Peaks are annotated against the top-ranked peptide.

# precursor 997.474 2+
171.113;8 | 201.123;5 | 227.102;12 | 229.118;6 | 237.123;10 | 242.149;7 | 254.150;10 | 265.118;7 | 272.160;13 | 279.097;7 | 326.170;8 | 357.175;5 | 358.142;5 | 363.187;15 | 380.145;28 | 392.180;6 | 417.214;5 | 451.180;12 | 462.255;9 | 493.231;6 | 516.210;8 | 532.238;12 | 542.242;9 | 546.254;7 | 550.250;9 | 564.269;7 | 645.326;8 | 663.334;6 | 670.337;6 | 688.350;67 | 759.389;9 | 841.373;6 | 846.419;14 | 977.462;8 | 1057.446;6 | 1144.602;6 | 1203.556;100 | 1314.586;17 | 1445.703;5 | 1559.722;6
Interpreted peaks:
y11: 1203.556
y6: 688.350
internal-TYD: 380.145
y12-NH3: 1314.586
y3: 363.187
y8: 846.419
b3: 272.160
internal-PE: 227.102
b5-H2O: 532.238
internal-ATYD: 451.180
b3-H2O: 254.150
internal-TY-CO: 237.123
b5: 550.250
internal-PEVTD: 542.242
y4: 462.255
y7: 759.389
b6-H2O: 645.326
internal-PEMSA: 516.210
b2: 171.113
internal-PEV: 326.170
y9: 977.462
internal-LQ: 242.149
internal-YD: 279.097
internal-TY: 265.118
b6: 663.334
internal-YDL: 392.180
internal-TYDL: 493.231
internal-DL: 229.118
y14: 1559.722
y6-H2O: 670.337
internal-VT: 201.123
internal-DLQ: 357.175
internal-PEM: 358.142
b4-H2O: 417.214
Potential peptides:
- VATYDLQPEMSAPEVTDK - 99%
Chemical formula: C86H136N20O32S
Calculated monoisotopic mass: 1992.9350 Da
Intensity explained: 92%
Cleavages seen: 12 of 17
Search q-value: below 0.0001
Observed mass: 1992.933 Da

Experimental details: The digest was prepared with trypsin. Which instrument? Q Exactive.